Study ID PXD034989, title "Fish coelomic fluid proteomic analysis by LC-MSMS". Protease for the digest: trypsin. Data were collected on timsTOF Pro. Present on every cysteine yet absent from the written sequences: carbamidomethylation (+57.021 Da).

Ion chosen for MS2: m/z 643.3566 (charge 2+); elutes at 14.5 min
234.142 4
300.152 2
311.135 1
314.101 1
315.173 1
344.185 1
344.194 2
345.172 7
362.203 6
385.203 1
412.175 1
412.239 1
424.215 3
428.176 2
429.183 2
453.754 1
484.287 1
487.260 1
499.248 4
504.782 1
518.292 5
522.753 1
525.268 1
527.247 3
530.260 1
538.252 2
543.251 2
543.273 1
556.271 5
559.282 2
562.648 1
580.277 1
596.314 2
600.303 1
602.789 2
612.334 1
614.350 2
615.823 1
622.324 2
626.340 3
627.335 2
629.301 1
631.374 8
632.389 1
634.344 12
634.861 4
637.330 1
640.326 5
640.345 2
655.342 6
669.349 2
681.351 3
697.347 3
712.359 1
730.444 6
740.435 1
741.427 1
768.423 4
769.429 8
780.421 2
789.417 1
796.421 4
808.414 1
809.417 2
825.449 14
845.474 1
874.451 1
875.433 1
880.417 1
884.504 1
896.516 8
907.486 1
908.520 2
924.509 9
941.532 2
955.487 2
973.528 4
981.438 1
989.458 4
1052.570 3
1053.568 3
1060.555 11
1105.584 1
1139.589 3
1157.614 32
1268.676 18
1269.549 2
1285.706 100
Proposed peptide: KPSQDVLGVQSK, probability 0.99
Formula: C55H96N16O19
Matched intensity: 70%
Bonds covered: 11 of 11
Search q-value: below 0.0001
Observed mass: 1284.699 Da
Order taken from the database: none
Annotated peaks:
234.14  y2
344.19  y3-H2O
345.17  y3-NH3
362.20  y3
424.22  b4-NH3
428.18  internal PSQD
453.75  b9-H2O 2+
487.26  y9 2+
518.29  y5
527.25  internal PSQDV
538.25  b5-H2O
556.27  b5
614.35  y6-NH3
631.37  y6
634.34  prec-H2O 2+
637.33  b6-H2O
640.33  internal PSQDVL
655.34  b6
730.44  y7
768.42  b7
808.41  b8-NH3
825.45  b8
845.47  y8
896.52  a9
907.49  b9-NH3
924.51  b9
973.53  y9
1052.57  b10
1053.57  b10 13C
1060.56  y10
1139.59  b11
1157.61  y11
1285.71  prec